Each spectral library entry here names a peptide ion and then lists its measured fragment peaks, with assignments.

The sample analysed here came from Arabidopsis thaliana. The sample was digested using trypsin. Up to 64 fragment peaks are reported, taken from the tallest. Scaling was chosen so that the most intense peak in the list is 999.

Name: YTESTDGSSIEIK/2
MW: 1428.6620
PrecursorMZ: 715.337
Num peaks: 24
164.944 56
167.501 53
192.102 468
230.082 89
231.097 112 int(TE)
237.123 699 a2
247.107 461 b2-18
260.197 179 y2
265.118 313 b2
371.226 104 y3-18
374.413 89
376.150 301 b3-18
389.241 109 y3
419.173 78
442.319 78
502.316 92 y4
568.413 111
733.405 538 y7
848.439 518 y8
949.479 429 y9
1036.517 873 y10
1147.540 159 y11-18
1165.568 999 y11
1266.629 167 y12
Confidence: almost certain

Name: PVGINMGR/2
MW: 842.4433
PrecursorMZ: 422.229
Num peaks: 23
152.407 11
169.131 434 a2
169.142 54
175.119 16 y1
177.102 12
183.150 17
197.128 100 b2
204.636 13
228.311 14
254.150 63 b3
272.761 13
285.158 34 int(GIN)
333.622 15
336.209 23
363.181 23 y3
461.271 32
477.225 108 y4
590.313 38 y5
630.303 25 y6-17
647.330 999 y6
658.390 25
729.374 28 y7-17
746.396 420 y7
Confidence: almost certain

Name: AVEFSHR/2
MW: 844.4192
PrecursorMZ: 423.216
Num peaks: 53
143.117 473 a2
147.112 21
156.077 13
157.108 19 y1-18
158.092 25 y1-17
165.504 11
169.060 15
171.112 175 b2
175.119 242 y1
183.585 11
199.180 110
201.122 28 int(VE-28)
202.088 23
215.139 13
225.099 33 int(SH)
229.118 20 int(VE)
233.642 17
234.144 24
238.110 23
244.164 20
249.123 27
273.642 21 y4^2+
295.150 18 y2-17
300.156 19 b3
312.178 64 y2
329.160 134 y5-18^2+
339.211 28
344.195 18
355.193 21
362.203 20
369.223 73
387.698 24 y6^2+
399.209 220 y3
465.266 17
466.275 117
491.246 35
501.212 17
528.265 28 y4-18
529.246 17 y4-17
546.276 476 y4
551.263 18
565.311 29
579.293 23
583.342 65
602.282 30
608.284 19
620.283 195
640.284 21
657.301 201
675.318 999 y5
700.314 24
733.369 123
774.386 24 y6
Confidence: almost certain

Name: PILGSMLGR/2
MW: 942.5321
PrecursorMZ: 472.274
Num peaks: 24
175.119 31 y1
183.149 436 a2
199.180 11
201.123 79
211.144 190 b2
249.122 13
276.100 14 int(GSM)
313.186 12
328.197 27 y3-17
345.226 11 y3
389.184 28 int(LGSM)
444.295 15
476.261 29 y4
502.268 10
531.322 36
563.296 54 y5
613.338 13
620.316 454 y6
628.374 86
714.381 51
716.376 11 y7-17
733.400 999 y7
775.445 26
846.484 228 y8
Confidence: almost certain

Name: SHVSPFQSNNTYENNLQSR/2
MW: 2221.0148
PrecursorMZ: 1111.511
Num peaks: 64
167.092 12
175.118 37 y1
195.087 13
197.102 42 a2
207.086 27 b2-18
208.073 73
225.097 569 b2
245.126 11 y2-17
262.150 55 y2
306.154 42 b3-18
324.165 458 b3
334.150 11
352.159 77
373.184 40 y3-17
383.201 11 a4
390.208 62 y3
393.186 65 b4-18
411.195 315 b4
460.218 15 int(SPFQ)
503.292 37 y4
548.280 13
613.365 10
617.335 49 y5
655.314 37 b6
672.345 22
731.378 110 y6
765.363 11 b7-18
771.355 10
783.372 73 b7
816.475 31
838.499 120
860.413 91 y7
870.406 16 b8
899.406 27
906.412 103 y15^2+
941.422 22 y16-17^2+
984.447 23 b9
1023.482 94 y8
1036.515 12
1067.990 60 y18^2+
1094.490 51
1103.000 375 precursor-17^2+
1124.528 95 y9
1146.605 83
1199.545 22 b11
1221.527 12 y10-17
1238.572 82 y10
1323.681 41
1335.541 11
1352.604 124 y11
1362.600 20 b12
1422.627 23 y12-17
1439.644 333 y12
1491.630 41 b13
1540.686 39
1550.677 57 y13-17
1557.718 100
1567.704 132 y13
1714.770 88 y14
1794.792 125 y15-17
1811.819 999 y15
1881.828 91 y16-17
1898.854 720 y16
1997.914 253 y17
Confidence: almost certain

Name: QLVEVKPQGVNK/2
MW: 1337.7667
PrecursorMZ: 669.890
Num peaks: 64
147.112 33 y1
148.059 32
169.132 25
175.106 31
185.091 113
196.144 195
197.128 221
201.123 29 int(VE-28)
203.102 123
205.096 26
214.154 372 a2
221.127 22
224.139 195 b2-18
226.117 150 int(PQ)
228.169 35 int(VK)
229.118 123 int(VE)
242.148 253 b2
244.129 86 y2-17
245.076 35
261.154 200 y2
263.085 219
283.138 28 int(PQG)
288.135 28
296.197 38
302.098 20
320.125 269
323.206 104 b3-18
324.189 208 b3-17
332.159 164
341.216 177 b3
354.213 77 int(KPQ)
382.207 157 int(PQGV)
411.234 26 int(KPQG)
417.243 123 y4
421.168 39
435.264 22 y8^2+
449.168 28
452.248 116 b4-18
453.231 156 b4-17
467.174 324
470.257 103 b4
504.213 28
510.301 101
522.215 30
528.277 27 y5-17
549.316 162 y10^2+
551.315 96 b5-18
552.296 28 b5-17
606.356 25
624.347 101
625.332 114 y6-17
642.353 999 y6
652.370 75
660.883 359 precursor-18^2+
661.376 871 precursor-17^2+
679.413 50 b6-18
753.421 29 y7-17
770.449 393 y7
852.484 29 y8-17
869.514 279 y8
980.543 57 y9-18
998.558 451 y9
1080.600 47 y10-17
1097.625 589 y10
Confidence: almost certain